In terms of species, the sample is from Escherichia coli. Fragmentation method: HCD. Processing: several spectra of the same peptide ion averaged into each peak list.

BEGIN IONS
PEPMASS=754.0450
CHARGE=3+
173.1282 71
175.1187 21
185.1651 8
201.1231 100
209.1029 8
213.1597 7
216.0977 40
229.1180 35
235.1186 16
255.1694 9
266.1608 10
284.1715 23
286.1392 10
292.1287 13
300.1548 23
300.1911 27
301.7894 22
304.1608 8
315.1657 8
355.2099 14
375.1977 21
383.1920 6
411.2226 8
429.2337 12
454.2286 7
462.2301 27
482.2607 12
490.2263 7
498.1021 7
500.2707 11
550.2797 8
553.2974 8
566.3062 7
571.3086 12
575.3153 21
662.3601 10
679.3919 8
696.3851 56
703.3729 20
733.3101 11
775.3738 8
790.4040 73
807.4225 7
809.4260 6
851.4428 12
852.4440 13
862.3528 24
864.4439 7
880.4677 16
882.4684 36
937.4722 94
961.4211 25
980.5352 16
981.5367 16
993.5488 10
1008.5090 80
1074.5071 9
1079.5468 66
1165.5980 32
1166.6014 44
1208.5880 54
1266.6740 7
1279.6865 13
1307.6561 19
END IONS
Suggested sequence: YQINQQLLNALVEQDDAER
P(correct): 0.90
Other possibilities: none in contention
PTMs: none | Monoisotopic mass: 2259.1131 Da | Share of listed intensity explained: 10% | Source protein: RecBCD enzyme subunit RecC (recC, P07648) | Location: 878-896 | Order not shown by the fragments: Y1-Q2, I3-Q6, L7-A10, Q14-D15
Ion assignments: 175.1187 (y1); 292.1287 (b2); 304.1608 (y2); 375.1977 (y3); 490.2263 (y4); 733.3101 (y6); 775.3738 (b6); 862.3528 (y7); 961.4211 (y8); 1074.5071 (y9)